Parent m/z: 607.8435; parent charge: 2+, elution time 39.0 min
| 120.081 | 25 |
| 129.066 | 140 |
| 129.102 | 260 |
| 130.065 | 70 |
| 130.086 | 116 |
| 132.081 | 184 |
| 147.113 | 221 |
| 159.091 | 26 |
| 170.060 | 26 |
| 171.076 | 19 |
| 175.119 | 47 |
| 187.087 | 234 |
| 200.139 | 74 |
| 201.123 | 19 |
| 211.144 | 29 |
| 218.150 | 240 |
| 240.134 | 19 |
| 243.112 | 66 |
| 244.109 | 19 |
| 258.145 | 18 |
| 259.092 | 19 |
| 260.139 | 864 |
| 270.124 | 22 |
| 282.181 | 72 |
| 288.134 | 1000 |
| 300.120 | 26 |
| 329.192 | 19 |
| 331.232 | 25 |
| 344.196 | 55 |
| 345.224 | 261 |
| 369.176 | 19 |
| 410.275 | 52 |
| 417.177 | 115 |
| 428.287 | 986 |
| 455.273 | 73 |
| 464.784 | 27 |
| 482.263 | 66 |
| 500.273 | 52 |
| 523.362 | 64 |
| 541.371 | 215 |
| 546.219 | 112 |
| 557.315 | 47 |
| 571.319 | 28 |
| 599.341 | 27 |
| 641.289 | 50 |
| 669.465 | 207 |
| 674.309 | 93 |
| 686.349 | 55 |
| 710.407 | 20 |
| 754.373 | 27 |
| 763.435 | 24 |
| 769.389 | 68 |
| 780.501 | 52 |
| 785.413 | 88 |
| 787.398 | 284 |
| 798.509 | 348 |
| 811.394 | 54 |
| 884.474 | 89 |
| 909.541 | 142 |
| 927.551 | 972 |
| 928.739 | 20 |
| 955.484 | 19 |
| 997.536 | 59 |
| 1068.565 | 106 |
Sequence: TWEEKIPLAK
Confidence in the match: 99%
Molecular formula: C57H91N13O16; Bond coverage: 9 of 9; From protein: Outer dynein arm-docking complex subunit 4 (ODAD4, Q96NG3); Precursor neutral mass: 1213.672 Da; Residues the ladder does not order: none
Explained peaks: 129.10 y1-H2O, 130.09 y1-NH3, 147.11 y1, 159.09 imm W, 200.14 y2-H2O, 201.12 y2-NH3, 211.14 internal IP, 218.15 y2, 240.13 internal EK-H2O, 258.15 internal EK, 259.09 internal EE, 260.14 a2, 270.12 b2-H2O, 282.18 internal PLA, 288.13 b2, 331.23 y3, 410.28 y4-H2O, 417.18 b3, 428.29 y4, 455.27 y8-H2O 2+, 500.27 internal EEKI, 541.37 y5, 546.22 b4, 557.32 y9 2+, 669.47 y6, 674.31 b5, 769.39 b6-H2O, 780.50 y7-H2O, 787.40 b6, 798.51 y7, 909.54 y8-H2O, 927.55 y8, 997.54 b8, 1068.57 b9

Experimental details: Origin (species): Homo sapiens. These are HCD spectra.